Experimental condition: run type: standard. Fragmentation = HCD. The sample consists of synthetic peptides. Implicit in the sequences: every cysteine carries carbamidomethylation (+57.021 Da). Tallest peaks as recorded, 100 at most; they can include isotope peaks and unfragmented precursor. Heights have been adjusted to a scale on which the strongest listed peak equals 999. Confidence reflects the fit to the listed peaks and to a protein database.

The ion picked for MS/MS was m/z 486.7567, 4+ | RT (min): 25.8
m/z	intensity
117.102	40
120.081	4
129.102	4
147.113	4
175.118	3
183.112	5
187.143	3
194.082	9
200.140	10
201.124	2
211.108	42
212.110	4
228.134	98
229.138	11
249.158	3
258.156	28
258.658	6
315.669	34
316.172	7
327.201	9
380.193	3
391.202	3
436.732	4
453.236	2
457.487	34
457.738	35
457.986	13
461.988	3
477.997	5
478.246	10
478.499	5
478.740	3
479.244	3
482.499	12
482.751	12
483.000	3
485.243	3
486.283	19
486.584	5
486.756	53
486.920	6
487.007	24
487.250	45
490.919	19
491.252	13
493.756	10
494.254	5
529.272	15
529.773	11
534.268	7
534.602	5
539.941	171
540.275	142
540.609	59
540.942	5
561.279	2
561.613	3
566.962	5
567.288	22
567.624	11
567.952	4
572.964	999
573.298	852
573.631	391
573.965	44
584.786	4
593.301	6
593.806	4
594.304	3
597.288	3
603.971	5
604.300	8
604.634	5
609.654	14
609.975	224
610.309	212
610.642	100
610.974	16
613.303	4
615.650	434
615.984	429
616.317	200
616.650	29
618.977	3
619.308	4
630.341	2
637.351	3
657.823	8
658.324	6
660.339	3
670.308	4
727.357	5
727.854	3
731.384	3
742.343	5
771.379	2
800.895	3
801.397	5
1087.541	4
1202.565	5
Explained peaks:
m/z 120.081: imm F
m/z 175.118: y1
m/z 200.140: a2
m/z 211.108: b2-NH3
m/z 212.110: b2-NH3+i
m/z 228.134: b2
m/z 229.138: b2+i
m/z 258.156: y4²⁺
m/z 258.658: y4²⁺+i
m/z 315.669: y5²⁺
m/z 316.172: y5²⁺+i
m/z 327.201: b3
m/z 380.193: y6²⁺
m/z 436.732: y7²⁺
m/z 461.988: y15⁴⁺
m/z 482.499: p-NH3⁴⁺
m/z 482.751: p-NH3⁴⁺+i
m/z 483.000: p-NH3⁴⁺+2i
m/z 485.243: int. REQA
m/z 486.756: p⁴⁺
m/z 487.007: p⁴⁺+i
m/z 490.919: y12³⁺
m/z 491.252: y12³⁺+i
m/z 493.756: y8²⁺
m/z 494.254: y8²⁺+i
m/z 529.272: y9²⁺
m/z 529.773: y9²⁺+i
m/z 539.941: y13³⁺
m/z 540.275: y13³⁺+i
m/z 540.609: y13³⁺+2i
m/z 540.942: y13³⁺+3i
m/z 561.279: int. FREQ
m/z 572.964: y14³⁺
m/z 573.298: y14³⁺+i
m/z 573.631: y14³⁺+2i
m/z 573.965: y14³⁺+3i
m/z 584.786: y10-NH3²⁺
m/z 593.301: y10²⁺
m/z 593.806: y10²⁺+i
m/z 594.304: y10²⁺+2i
m/z 613.303: y5-NH3
m/z 615.650: y15³⁺
m/z 615.984: y15³⁺+i
m/z 616.317: y15³⁺+2i
m/z 616.650: y15³⁺+3i
m/z 657.823: y11²⁺
m/z 658.324: y11²⁺+i
m/z 727.357: y12-NH3²⁺
m/z 727.854: y12-NH3²⁺+i
m/z 742.343: y6-NH3
m/z 800.895: y13-NH3²⁺
m/z 801.397: y13-NH3²⁺+i
Best hit: VQVFREQANLEDRSPR
Conf.: 0.99
Formula: C82H134N28O27; Calculated monoisotopic mass: 1942.9973 Da; Mass error: +0.2 ppm; Share of listed intensity explained: 82%; Observed mass: 1942.998 Da